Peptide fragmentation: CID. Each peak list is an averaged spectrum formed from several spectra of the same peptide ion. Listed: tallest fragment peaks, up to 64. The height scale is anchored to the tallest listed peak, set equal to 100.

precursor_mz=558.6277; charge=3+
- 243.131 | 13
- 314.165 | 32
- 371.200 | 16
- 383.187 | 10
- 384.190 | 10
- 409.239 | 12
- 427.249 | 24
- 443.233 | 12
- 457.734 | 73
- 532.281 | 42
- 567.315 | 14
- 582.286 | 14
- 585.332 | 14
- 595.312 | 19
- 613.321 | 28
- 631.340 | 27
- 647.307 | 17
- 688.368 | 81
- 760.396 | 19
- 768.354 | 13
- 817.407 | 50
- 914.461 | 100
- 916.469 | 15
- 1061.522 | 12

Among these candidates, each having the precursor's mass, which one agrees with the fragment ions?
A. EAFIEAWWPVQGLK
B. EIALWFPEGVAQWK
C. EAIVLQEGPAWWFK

Chosen: B (EIALWFPEGVAQWK).

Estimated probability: 99%
Annotated peaks: y4 (532.28) | y5 (631.34) | y6 (688.37) | y7 (817.41) | y8 (914.46) | y8²⁺ (457.73) | y9 (1061.52) | b2 (243.13) | b3 (314.17) | b4 (427.25) | b5 (613.32) | b6 (760.40) | y3-H2O (443.23) | b4-H2O (409.24) | b5-H2O (595.31) | a5 (585.33) | internal-ALW (371.20) | internal-PEGV (383.19) | internal-PEGVAQ (582.29)